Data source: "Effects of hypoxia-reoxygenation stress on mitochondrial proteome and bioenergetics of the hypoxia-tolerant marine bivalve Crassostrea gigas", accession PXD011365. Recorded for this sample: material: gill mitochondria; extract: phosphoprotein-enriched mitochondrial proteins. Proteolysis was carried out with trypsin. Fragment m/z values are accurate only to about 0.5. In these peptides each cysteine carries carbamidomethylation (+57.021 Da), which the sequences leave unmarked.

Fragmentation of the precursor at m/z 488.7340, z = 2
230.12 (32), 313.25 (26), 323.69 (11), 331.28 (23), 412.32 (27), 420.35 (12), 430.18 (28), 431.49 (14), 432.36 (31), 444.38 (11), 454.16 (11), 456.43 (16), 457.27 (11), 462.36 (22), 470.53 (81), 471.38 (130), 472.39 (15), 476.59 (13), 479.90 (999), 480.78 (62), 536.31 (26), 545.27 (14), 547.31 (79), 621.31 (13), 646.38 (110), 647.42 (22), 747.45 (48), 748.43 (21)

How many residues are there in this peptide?
Length: 9 residues.

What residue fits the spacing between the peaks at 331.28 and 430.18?
The distance between the peaks is 98.90, which fits the residue mass of valine (V), 99.07.

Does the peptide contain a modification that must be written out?
Nope.

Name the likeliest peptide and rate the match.
DNTVDPTSK [confident, 99%]

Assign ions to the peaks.
432.36 y4; 547.31 y5; 646.38 y6; 747.45 y7; 230.12 b2; 331.28 b3; 430.18 b4; 545.27 b5; 313.25 b3-H2O; 412.32 b4-H2O; 479.90 prec-H2O++; 647.42 y6 13C; 748.43 y7 13C

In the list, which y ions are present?
y4, y5, y6 and y7.